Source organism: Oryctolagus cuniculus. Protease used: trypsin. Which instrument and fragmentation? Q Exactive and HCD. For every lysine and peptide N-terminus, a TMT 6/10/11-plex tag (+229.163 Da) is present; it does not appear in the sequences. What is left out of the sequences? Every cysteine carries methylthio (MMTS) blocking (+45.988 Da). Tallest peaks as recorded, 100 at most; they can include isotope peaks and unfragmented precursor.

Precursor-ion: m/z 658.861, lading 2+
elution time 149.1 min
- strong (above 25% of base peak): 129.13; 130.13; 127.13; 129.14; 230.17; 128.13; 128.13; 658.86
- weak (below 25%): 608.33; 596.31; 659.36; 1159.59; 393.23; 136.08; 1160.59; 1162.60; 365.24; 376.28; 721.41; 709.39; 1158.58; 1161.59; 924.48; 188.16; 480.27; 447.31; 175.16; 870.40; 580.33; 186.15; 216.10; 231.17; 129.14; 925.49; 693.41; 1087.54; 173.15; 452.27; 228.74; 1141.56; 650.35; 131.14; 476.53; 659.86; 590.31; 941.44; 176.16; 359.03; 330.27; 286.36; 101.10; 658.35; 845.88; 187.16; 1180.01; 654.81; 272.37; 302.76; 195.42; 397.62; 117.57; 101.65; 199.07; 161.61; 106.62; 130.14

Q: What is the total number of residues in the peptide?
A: Peptide length = 7 residues.

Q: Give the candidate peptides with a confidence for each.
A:
  YSQICAK (high, 99%)

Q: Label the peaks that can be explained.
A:
127.13: tag reporter
128.13: tag reporter
128.13: tag reporter
129.13: tag reporter
129.14: tag reporter
129.14: tag reporter
130.13: tag reporter
130.14: tag reporter
131.14: tag reporter
136.08: immonium Y
216.10: SQ internal
230.17: intact tag
231.17: intact tag iso1
365.24: a1
376.28: y1
393.23: b1
447.31: y2
452.27: a2
480.27: b2
580.33: a3
590.31: b3-18
596.31: y3
608.33: b3
650.35: parent-17^2
658.86: parent^2
659.36: parent^2 iso1
659.86: parent^2 iso2
693.41: a4
709.39: y4
721.41: b4
870.40: b5
924.48: y6
925.49: y6 iso1
941.44: b6

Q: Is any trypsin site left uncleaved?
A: No site was missed.

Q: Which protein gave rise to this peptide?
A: ATP synthase F(1) complex subunit epsilon, mitochondrial (ATP5F1E, G1SEL8), residues 15 to 21.

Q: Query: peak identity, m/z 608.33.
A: At m/z 608.33: b3, corresponding to the first 3 residues (YSQ), charge 1+.

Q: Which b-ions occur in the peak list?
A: b1, b2, b3, b4, b5 and b6.